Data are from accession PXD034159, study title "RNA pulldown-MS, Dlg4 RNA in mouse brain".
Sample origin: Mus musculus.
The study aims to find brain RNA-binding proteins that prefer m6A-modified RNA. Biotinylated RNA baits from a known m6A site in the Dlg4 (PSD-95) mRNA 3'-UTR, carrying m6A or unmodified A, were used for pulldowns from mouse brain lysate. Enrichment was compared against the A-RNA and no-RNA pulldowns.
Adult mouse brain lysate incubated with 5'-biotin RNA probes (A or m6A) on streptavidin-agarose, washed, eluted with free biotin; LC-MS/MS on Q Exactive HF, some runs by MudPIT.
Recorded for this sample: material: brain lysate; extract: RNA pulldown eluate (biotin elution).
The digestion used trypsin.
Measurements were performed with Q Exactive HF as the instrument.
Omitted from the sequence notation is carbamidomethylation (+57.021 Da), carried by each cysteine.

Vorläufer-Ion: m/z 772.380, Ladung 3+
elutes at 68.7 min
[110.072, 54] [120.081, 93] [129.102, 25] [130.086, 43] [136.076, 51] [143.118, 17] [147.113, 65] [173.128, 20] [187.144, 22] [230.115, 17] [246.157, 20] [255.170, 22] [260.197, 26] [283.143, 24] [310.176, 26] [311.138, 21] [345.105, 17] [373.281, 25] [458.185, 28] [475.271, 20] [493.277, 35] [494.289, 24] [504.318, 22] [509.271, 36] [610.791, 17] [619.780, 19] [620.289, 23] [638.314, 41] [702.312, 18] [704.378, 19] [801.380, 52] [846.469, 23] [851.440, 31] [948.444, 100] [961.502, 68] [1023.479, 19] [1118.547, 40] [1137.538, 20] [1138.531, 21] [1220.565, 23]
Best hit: NGPSLTEALENAGIFYEAQYK [high, 90%]
Modifications: none
Chemical formula: C104H155N25O35
Matched intensity: 48%
Bond coverage: 7 of 20
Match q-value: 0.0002
Protein match: Regulation of nuclear pre-mRNA domain-containing protein 2 (Rprd2, Q6NXI6)
Position in protein: 281-301
Measured neutral mass: 2314.118 Da
Order taken from the database: N1-A12, G13-I14, A18-Q19
Peaks accounted for:
120.081,immonium F
129.102,y1-H2O
130.086,y1-NH3
136.076,immonium Y
147.113,y1
283.143,internal FY-CO
310.176,y2
311.138,internal FY
509.271,y4
638.314,y5
801.380,y6
948.444,y7
1118.547,y9